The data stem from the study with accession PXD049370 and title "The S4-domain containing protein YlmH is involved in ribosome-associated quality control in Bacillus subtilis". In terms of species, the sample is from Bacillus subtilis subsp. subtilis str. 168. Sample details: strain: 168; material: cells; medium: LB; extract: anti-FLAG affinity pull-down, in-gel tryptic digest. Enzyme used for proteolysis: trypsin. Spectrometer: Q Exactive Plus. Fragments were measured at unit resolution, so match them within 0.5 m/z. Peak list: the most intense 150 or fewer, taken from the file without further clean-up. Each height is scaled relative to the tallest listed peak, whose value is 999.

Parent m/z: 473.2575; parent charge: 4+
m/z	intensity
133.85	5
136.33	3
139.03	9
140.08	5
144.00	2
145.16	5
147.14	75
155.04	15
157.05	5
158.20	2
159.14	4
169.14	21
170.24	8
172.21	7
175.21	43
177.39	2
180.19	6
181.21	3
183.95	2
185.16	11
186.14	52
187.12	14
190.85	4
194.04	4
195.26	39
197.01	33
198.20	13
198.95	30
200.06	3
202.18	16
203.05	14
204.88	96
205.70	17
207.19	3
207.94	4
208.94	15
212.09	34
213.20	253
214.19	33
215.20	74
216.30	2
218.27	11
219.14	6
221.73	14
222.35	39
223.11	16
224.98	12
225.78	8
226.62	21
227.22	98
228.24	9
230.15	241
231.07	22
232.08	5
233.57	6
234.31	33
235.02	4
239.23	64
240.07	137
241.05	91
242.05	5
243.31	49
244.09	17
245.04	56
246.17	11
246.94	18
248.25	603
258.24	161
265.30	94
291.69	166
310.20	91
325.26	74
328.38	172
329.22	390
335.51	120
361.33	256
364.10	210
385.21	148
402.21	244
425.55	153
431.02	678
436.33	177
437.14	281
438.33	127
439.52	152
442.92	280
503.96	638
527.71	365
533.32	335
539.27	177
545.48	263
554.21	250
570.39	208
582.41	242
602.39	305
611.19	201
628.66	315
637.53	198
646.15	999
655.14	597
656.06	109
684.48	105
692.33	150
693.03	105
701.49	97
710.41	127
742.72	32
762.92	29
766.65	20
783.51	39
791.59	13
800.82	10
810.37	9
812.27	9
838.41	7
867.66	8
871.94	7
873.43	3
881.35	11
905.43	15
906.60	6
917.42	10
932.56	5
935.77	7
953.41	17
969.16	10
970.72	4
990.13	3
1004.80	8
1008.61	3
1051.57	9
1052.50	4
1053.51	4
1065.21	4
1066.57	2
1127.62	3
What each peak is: y1 +K 147.14, y10^2 554.21, b5^2 243.31, b8 +LQG 783.51, b11^2 +VGN 527.71, y10-H2O^2 545.48, b2-NH3 197.01, a2 186.14, a6 570.39
Candidate: RGSALLQGVGNDAEYIVK
Conf.: 0.65
Neutral mass: 1889.001 Da